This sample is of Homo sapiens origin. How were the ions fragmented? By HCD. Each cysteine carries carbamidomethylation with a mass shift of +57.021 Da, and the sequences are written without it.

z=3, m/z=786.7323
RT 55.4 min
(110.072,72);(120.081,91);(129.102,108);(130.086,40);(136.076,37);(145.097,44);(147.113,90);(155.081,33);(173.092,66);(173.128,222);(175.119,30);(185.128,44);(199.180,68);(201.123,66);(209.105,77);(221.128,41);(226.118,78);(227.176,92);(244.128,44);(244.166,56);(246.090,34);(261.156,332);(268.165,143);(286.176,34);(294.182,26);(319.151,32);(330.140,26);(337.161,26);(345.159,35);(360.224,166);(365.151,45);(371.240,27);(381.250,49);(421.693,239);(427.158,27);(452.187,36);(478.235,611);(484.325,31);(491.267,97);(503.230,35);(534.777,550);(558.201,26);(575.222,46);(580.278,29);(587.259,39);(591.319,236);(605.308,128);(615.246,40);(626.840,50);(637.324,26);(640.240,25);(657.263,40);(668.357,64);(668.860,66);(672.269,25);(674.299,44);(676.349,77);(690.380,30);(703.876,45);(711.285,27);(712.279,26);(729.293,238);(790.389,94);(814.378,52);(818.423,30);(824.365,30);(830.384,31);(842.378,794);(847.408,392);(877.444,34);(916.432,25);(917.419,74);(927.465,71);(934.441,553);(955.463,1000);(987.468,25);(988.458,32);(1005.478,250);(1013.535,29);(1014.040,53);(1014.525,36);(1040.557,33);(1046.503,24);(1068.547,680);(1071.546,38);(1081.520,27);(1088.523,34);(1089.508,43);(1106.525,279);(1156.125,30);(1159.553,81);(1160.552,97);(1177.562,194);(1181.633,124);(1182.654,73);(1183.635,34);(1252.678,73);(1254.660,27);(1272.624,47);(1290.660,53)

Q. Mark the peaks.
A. imm(H) (110.07), y1-H2O (129.10), y1-NH3 (130.09), imm(Y) (136.08), internal-AT-CO (145.10), y1 (147.11), internal-AT-H2O (155.08), internal-AT (173.09), internal-LA (185.13), internal-LL-CO (199.18), b2 (209.11), internal-LL (227.18), y2-NH3 (244.13), internal-NM (246.09), y2 (261.16), internal-LAT-H2O (268.17), internal-LAT (286.18), b3-H2O (319.15), internal-ASGN (330.14), b3 (337.16), internal-NMV (345.16), y3 (360.22), b7++ (365.15), b8++ (421.69), b4 (452.19), b9++ (478.24), y4 (491.27), b10++ (534.78), y12-H2O++ (580.28), a5 (587.26), b11++ (591.32), y5 (605.31), b5 (615.25), b12++ (626.84), b13-H2O++ (668.36), b13-H2O++ 13C (668.86), b6 (672.27), y6 (676.35), b14-H2O++ (703.88), b7-H2O (711.29), b7 (729.29), y7 (790.39), b8-H2O (824.37), y8-NH3 (830.38), b8 (842.38), y8 (847.41), b18++ (877.44), y9-H2O (916.43), y9-NH3 (917.42), a9 (927.47), y9 (934.44), b9 (955.46), y10-H2O (987.47), y10-NH3 (988.46), y10 (1005.48), a10 (1040.56), b10 (1068.55), y11-H2O (1088.52), y11-NH3 (1089.51), y11 (1106.53), y12-H2O (1159.55), y12-H2O 13C (1160.55), y12 (1177.56), b11 (1181.63), b12 (1252.68), y13-H2O (1272.62)

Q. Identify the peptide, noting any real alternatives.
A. {"HAQDYGGLLLLATASGNANMVNK": "99%"}